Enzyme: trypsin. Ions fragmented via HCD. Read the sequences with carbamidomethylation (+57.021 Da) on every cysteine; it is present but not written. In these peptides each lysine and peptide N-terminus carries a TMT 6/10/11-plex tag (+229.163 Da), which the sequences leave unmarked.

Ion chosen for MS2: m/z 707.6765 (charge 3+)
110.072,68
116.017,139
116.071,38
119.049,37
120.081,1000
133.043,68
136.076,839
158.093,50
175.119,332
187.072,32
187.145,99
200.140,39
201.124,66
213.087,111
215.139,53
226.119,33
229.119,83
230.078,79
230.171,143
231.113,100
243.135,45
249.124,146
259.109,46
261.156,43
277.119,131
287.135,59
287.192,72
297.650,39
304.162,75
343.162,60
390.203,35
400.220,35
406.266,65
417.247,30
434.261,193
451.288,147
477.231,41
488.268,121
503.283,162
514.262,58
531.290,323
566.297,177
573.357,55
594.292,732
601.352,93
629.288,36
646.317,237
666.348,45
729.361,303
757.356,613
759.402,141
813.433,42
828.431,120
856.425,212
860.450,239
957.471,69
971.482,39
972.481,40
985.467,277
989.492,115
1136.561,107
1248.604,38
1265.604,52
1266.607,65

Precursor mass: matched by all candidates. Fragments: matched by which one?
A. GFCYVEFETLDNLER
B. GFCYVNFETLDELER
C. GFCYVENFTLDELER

Candidate A.

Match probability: 99%
Peak annotations: 120.08 [immonium F], 136.08 [immonium Y], 594.29 [b_3], 757.36 [b_4], 175.12 [y_1], 531.29 [y_4], 729.36 [a_4], 985.47 [b_6], 860.45 [y_7], 646.32 [y_5], 856.43 [b_5], 434.26 [b_2], 566.30 [a_3], 249.12 [internal EF-CO], 230.17 [tag ion], 759.40 [y_6], 277.12 [internal EF], 828.43 [a_5], 989.49 [y_8], 1136.56 [y_9], 187.15 [internal TL-CO], 229.12 [internal VE], 230.08 [internal DN], 304.16 [y_2], 287.19 [b_1], 957.47 [a_6], 133.04 [immonium C(cam)], 201.12 [internal VE-CO], 406.27 [a_2], 1266.61 [y_10+i], 343.16 [internal LDN], 287.14 [y_2-NH3], 514.26 [y_4-NH3], 215.14 [internal TL], 1265.60 [y_10], 158.09 [y_1-NH3], 259.11 [internal EF-H2O], 243.14 [internal LE], 972.48 [y_8-H2O+i], 971.48 [y_8-H2O], 629.29 [y_5-NH3], 400.22 [y_3-NH3], 417.25 [y_3]